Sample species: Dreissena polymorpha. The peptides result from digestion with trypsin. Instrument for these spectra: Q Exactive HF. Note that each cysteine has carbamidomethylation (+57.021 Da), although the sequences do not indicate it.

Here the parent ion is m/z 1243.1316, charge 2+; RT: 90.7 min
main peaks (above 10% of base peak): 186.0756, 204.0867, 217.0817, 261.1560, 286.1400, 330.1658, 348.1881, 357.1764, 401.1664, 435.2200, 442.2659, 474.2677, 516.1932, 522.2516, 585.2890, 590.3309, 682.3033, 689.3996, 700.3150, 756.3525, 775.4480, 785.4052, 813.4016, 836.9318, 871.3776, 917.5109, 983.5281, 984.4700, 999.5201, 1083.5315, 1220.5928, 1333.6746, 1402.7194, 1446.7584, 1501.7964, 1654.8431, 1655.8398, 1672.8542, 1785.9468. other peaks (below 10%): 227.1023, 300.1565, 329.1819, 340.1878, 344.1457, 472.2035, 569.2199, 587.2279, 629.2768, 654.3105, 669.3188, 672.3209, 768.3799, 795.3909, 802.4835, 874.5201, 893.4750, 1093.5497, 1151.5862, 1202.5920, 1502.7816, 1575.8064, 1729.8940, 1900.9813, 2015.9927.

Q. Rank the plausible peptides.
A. LADGLDDLPEILHVLDSFSSSNK [0.99]

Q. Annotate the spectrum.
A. {"y2": 261.1560, "y3": 348.1881, "y4": 435.2200, "y5": 522.2516, "y6": 669.3188, "y7": 756.3525, "y8": 871.3776, "y9": 984.4700, "y10": 1083.5315, "y11": 1220.5928, "y12": 1333.6746, "y13": 1446.7584, "y14": 1575.8064, "y15": 1672.8542, "y15^2": 836.9318, "y16": 1785.9468, "y16^2": 893.4750, "y17": 1900.9813, "y18": 2015.9927, "y20^2": 1093.5497, "b3": 300.1565, "b4": 357.1764, "b6": 585.2890, "b7": 700.3150, "b8": 813.4016, "b13": 1402.7194, "b14": 1501.7964, "b16": 1729.8940, "y11-H2O": 1202.5920, "y15-H2O": 1654.8431, "y15-NH3": 1655.8398, "b7-H2O": 682.3033, "b8-H2O": 795.3909, "a4": 329.1819, "a7": 672.3209, "a8": 785.4052, "internal PE": 227.1023, "internal DGL": 286.1400, "internal LPE": 340.1878, "internal LDD": 344.1457, "internal DGLD": 401.1664, "internal PEILH": 590.3309, "internal PEILHV": 689.3996}

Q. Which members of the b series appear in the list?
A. b3, b4, b6, b7, b8, b13, b14 and b16.

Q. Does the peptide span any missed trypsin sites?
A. It has none.